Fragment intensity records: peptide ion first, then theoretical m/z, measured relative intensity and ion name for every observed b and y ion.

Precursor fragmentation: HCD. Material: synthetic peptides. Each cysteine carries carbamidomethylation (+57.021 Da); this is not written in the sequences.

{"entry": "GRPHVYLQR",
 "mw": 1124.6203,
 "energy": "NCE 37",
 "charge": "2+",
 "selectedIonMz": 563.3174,
 "mz": [951.52, 912.51, 823.46, 815.45, 710.37, 678.39, 579.32, 547.31, 456.76, 448.24, 416.26, 408.23, 355.69, 303.18, 274.16, 214.13, 175.12],
 "RelativeIntensity": [150, 999, 130, 220, 140, 430, 290, 160, 380, 100, 90, 250, 160, 60, 50, 450, 889],
 "annotation": ["b_8", "y_7", "b_7", "y_6", "b_6", "y_5", "y_4", "b_5", "y_7^2", "b_4", "y_3", "y_6^2", "b_6^2", "y_2", "b_5^2", "b_2", "y_1"]}

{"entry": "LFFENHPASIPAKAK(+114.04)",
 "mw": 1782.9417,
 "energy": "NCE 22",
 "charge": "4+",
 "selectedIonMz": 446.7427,
 "mz": [1043.49, 828.49, 788.37, 762.40, 688.87, 628.38, 624.35, 578.79, 567.32, 557.63, 531.32, 522.25, 508.61, 498.80, 478.73, 460.29, 459.58, 408.23, 394.69, 371.23, 332.87, 332.19, 314.69, 261.16],
 "RelativeIntensity": [60, 10, 20, 50, 110, 799, 40, 20, 20, 240, 80, 110, 220, 30, 10, 30, 10, 30, 10, 10, 30, 30, 999, 430],
 "annotation": ["b_9", "y_7", "b_6", "y_13^2", "y_12^2", "y_5", "y_11^2", "b_10^2", "y_10^2", "y_14^3", "y_4", "b_9^2", "y_13^3", "y_9^2", "b_8^2", "y_3", "y_12^3", "b_3", "b_6^2", "y_6^2", "y_9^3", "y_2", "y_5^2", "b_2"]}

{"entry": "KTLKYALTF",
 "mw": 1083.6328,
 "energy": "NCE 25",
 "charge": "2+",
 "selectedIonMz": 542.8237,
 "mz": [956.55, 919.56, 855.50, 818.51, 742.41, 705.43, 634.39, 614.32, 471.33, 460.28, 409.76, 380.22, 343.23, 267.13, 230.15, 166.09],
 "RelativeIntensity": [822, 467, 322, 854, 97, 161, 113, 64, 113, 870, 81, 64, 145, 999, 113, 532],
 "annotation": ["y_8", "b_8", "y_7", "b_7", "y_6", "b_6", "b_5", "y_5", "b_4", "b_8^2", "b_7^2", "y_3", "b_3", "y_2", "b_2", "y_1"]}

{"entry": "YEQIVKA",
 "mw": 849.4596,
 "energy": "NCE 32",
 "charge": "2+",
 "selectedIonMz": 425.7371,
 "mz": [687.40, 558.36, 534.26, 430.30, 421.17, 317.22, 293.11, 218.15],
 "RelativeIntensity": [330, 300, 60, 190, 470, 500, 420, 999],
 "annotation": ["y_6", "y_5", "b_4", "y_4", "b_3", "y_3", "b_2", "y_2"]}

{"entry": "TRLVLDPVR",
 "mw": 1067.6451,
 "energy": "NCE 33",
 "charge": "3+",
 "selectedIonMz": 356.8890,
 "mz": [698.42, 599.35, 583.39, 486.27, 470.31, 371.24, 274.19, 258.16, 186.12, 175.12],
 "RelativeIntensity": [50, 30, 70, 110, 490, 999, 140, 170, 130, 250],
 "annotation": ["y_6", "y_5", "b_5", "y_4", "b_4", "y_3", "y_2", "b_2", "y_3^2", "y_1"]}

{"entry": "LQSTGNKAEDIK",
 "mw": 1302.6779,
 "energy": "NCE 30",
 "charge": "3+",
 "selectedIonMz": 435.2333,
 "mz": [1062.54, 1044.50, 975.51, 874.46, 817.44, 703.40, 595.80, 575.30, 531.77, 504.27, 488.26, 437.74, 409.22, 375.22, 352.20, 329.18, 260.20, 242.15, 147.11],
 "RelativeIntensity": [10, 10, 20, 120, 10, 70, 180, 170, 749, 70, 110, 120, 10, 60, 10, 10, 999, 310, 539],
 "annotation": ["y_10", "b_10", "y_9", "y_8", "y_7", "y_6", "y_11^2", "y_5", "y_10^2", "y_4", "y_9^2", "y_8^2", "y_7^2", "y_3", "y_6^2", "b_3", "y_2", "b_2", "y_1"]}

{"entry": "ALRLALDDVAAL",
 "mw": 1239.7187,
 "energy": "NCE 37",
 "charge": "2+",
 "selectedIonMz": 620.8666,
 "mz": [1109.63, 1038.59, 967.56, 868.49, 753.46, 638.43, 525.35, 454.31, 434.75, 377.23, 341.23, 274.18, 203.14, 185.13, 132.10],
 "RelativeIntensity": [10, 70, 160, 999, 150, 70, 110, 30, 100, 20, 80, 30, 470, 80, 430],
 "annotation": ["b_11", "b_10", "b_9", "b_8", "b_7", "b_6", "b_5", "b_4", "b_8^2", "b_7^2", "b_3", "y_3", "y_2", "b_2", "y_1"]}

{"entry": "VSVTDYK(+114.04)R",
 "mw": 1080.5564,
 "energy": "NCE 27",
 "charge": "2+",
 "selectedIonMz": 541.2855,
 "mz": [982.50, 895.46, 796.39, 695.35, 580.32, 502.25, 491.75, 448.24, 417.26, 398.70, 387.22, 286.18, 187.11, 175.12],
 "RelativeIntensity": [350, 400, 999, 340, 180, 20, 130, 200, 50, 80, 40, 20, 250, 50],
 "annotation": ["y_7", "y_6", "y_5", "y_4", "y_3", "b_5", "y_7^2", "y_6^2", "y_2", "y_5^2", "b_4", "b_3", "b_2", "y_1"]}

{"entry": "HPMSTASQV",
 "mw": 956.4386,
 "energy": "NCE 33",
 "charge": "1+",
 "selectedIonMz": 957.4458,
 "mz": [840.37, 820.39, 625.28, 554.24, 453.19, 366.16, 235.12],
 "RelativeIntensity": [280, 320, 130, 60, 80, 170, 999],
 "annotation": ["b_8", "y_8", "b_6", "b_5", "b_4", "b_3", "b_2"]}

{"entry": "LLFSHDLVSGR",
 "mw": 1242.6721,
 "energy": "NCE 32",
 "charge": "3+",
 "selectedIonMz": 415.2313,
 "mz": [1017.51, 870.44, 783.41, 713.36, 646.35, 565.80, 531.32, 509.26, 435.73, 418.24, 392.21, 319.17, 232.14, 227.18, 175.12],
 "RelativeIntensity": [20, 190, 170, 40, 909, 100, 539, 320, 490, 320, 999, 300, 50, 110, 80],
 "annotation": ["y_9", "y_8", "y_7", "b_6", "y_6", "y_10^2", "y_5", "y_9^2", "y_8^2", "y_4", "y_7^2", "y_3", "y_2", "b_2", "y_1"]}

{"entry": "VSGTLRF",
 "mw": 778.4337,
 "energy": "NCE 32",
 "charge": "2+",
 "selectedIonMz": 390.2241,
 "mz": [680.37, 593.34, 536.32, 435.27, 322.19, 187.11, 166.09],
 "RelativeIntensity": [999, 529, 60, 40, 30, 80, 90],
 "annotation": ["y_6", "y_5", "y_4", "y_3", "y_2", "b_2", "y_1"]}

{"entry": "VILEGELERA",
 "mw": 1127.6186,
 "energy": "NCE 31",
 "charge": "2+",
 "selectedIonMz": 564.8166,
 "mz": [1029.56, 916.47, 803.39, 674.35, 617.33, 488.28, 458.74, 455.29, 375.20, 326.24, 246.16, 213.16],
 "RelativeIntensity": [50, 999, 500, 519, 40, 80, 20, 10, 30, 50, 40, 400],
 "annotation": ["y_9", "y_8", "y_7", "y_6", "y_5", "y_4", "y_8^2", "b_4", "y_3", "b_3", "y_2", "b_2"]}

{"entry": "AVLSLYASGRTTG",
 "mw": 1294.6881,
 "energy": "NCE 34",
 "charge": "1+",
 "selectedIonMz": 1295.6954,
 "mz": [1119.62, 1018.57, 812.39, 718.41, 647.38, 491.26, 484.31, 371.23, 284.20, 171.11],
 "RelativeIntensity": [312, 843, 312, 312, 343, 375, 562, 999, 780, 468],
 "annotation": ["b_11", "b_10", "y_8", "b_7", "b_6", "y_5", "b_5", "b_4", "b_3", "b_2"]}

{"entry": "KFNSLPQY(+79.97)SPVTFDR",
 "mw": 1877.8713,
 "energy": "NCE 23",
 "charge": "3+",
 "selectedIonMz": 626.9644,
 "mz": [1145.50, 1064.44, 1058.47, 821.42, 815.44, 734.38, 687.38, 645.28, 637.33, 621.78, 590.33, 573.26, 538.26, 529.74, 477.25, 437.21, 411.21, 367.70, 290.15, 175.12],
 "RelativeIntensity": [240, 140, 70, 290, 260, 999, 60, 719, 130, 30, 559, 180, 470, 559, 30, 80, 150, 569, 10, 60],
 "annotation": ["b_9", "y_8", "b_8", "y_7", "b_7", "y_6", "b_6", "y_10^2", "y_5", "b_10^2", "b_5", "b_9^2", "y_4", "b_8^2", "b_4", "y_3", "y_7^2", "y_6^2", "y_2", "y_1"]}